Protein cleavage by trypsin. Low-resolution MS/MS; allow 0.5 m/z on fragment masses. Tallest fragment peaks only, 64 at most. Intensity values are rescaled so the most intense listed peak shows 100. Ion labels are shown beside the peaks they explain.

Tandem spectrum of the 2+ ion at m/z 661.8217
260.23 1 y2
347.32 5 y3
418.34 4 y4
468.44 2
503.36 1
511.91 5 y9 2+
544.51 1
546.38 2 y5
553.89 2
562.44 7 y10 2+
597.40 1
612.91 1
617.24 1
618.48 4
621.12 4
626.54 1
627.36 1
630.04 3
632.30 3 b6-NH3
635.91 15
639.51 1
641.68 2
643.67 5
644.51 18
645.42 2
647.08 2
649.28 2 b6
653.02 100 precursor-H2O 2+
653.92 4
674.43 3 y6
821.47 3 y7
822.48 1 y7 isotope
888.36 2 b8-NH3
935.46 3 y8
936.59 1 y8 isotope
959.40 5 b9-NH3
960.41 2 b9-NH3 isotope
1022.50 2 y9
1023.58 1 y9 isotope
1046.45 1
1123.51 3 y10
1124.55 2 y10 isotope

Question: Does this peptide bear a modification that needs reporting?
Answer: Yes, modified as follows: oxidation on M6.

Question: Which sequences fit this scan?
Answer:
#1 QATSNM(+15.99)QQASLK (99%)